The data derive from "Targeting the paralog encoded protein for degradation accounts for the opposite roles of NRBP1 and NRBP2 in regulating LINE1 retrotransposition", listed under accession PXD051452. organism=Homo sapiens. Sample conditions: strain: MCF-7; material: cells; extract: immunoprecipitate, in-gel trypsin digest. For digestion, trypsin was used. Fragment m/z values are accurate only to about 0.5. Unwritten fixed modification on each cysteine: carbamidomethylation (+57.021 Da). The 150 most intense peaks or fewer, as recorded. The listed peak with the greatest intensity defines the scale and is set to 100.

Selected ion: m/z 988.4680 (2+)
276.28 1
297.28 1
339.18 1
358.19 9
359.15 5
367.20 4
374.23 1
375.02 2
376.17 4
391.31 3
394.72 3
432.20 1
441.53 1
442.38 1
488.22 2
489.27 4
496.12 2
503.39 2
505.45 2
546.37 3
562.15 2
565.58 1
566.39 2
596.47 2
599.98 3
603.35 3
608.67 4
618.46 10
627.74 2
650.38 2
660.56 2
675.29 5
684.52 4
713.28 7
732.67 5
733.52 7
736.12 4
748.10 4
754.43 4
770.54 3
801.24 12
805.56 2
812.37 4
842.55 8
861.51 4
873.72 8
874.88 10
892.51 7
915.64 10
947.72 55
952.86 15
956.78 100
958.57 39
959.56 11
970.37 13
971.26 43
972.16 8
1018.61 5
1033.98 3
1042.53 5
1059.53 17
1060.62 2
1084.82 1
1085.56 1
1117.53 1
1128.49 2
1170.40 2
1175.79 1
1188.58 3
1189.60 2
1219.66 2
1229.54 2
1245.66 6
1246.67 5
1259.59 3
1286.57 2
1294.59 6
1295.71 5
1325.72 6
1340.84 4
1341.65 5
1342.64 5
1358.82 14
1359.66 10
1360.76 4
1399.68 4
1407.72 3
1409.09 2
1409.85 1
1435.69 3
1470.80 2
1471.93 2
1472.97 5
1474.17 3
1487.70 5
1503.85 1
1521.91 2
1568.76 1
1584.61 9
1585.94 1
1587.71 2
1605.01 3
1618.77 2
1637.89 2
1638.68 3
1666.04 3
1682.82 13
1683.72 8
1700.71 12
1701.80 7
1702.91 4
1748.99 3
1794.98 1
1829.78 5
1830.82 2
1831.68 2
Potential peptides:
1) EVM[Oxidation]LQNGETPKDLNDEK (99%)
PTMs: oxidation on M3; Precursor error: +0.5 ppm; Intensity explained: 33%; Bonds covered: 13 of 16; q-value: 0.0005; Protein: Chromodomain-helicase-DNA-binding protein 4 (CHD4, Q14839); Position in protein: 1671-1687; Taxon: Homo sapiens; Observed mass: 1974.921 Da
Peak annotations:
- 276.28: y2
- 358.19: b3-H2O
- 376.17: b3
- 391.31: y3
- 488.22: y4-NH3
- 489.27: b4
- 505.45: y4
- 618.46: y5
- 713.28: b6-H2O
- 733.52: y6
- 770.54: b7-H2O
- 801.24: y14++
- 861.51: y7
- 874.88: y15++
- 958.57: y8
- 959.56: y8 isotope
- 1018.61: b9
- 1042.53: y9-NH3
- 1059.53: y9
- 1060.62: y9 isotope
- 1188.58: y10
- 1189.60: y10 isotope
- 1245.66: y11
- 1246.67: y11 isotope
- 1358.82: b12
- 1471.93: b13
- 1487.70: y13
- 1682.82: b15-H2O
- 1683.72: b15-H2O isotope
- 1700.71: b15
- 1701.80: b15 isotope